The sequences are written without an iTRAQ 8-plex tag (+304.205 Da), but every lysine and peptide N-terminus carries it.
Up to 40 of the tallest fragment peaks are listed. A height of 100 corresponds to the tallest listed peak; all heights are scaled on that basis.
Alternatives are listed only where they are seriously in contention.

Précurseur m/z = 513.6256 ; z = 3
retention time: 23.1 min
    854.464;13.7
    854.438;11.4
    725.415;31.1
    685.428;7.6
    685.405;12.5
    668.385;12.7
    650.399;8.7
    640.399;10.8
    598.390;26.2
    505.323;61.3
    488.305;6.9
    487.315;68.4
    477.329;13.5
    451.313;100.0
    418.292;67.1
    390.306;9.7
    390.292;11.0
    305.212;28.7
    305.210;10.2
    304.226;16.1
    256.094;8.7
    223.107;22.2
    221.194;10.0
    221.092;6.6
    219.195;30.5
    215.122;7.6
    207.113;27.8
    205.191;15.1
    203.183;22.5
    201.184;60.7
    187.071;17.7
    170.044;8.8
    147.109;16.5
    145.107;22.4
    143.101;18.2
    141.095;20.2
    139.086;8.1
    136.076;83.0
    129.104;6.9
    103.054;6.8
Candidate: LSYGESFK - very high, 99%
Chemical formula: C57[13C]14H111N15[15N]2O20; Theoretical neutral mass: 1537.8602 Da; Mass error: -3.4 ppm; Intensity explained: 60%; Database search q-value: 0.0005; Protein: Glyceraldehyde-3-phosphate:ferredoxin oxidoreductase (TEU_01570, A0A097QRM3); Residues: 472-479; Neutral mass: 1537.855 Da; Stretches of unproven order: none
Peak identities: 451.313 y1, 598.390 y2, 685.428 y3, 418.292 b1, 505.323 b2, 668.385 b3, 725.415 b4, 854.464 b5, 487.315 b2-H2O, 650.399 b3-H2O, 390.306 a1, 477.329 a2, 640.399 a3, 187.071 int. GE, 221.092 int. YG, 136.076 Y immonium, 305.212 whole tag

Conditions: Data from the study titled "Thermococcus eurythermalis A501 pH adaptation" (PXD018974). Biological source: Thermococcus eurythermalis. Experimental condition: strain: A501; material: cells; medium: Thermococcales rich medium; time: mid-exponential phase; mixed conditions: pH 4, pH 7 (control), pH 9; genome: CP008887-CP008888. Cleaved with trypsin. What were the spectra measured on? TripleTOF 5600.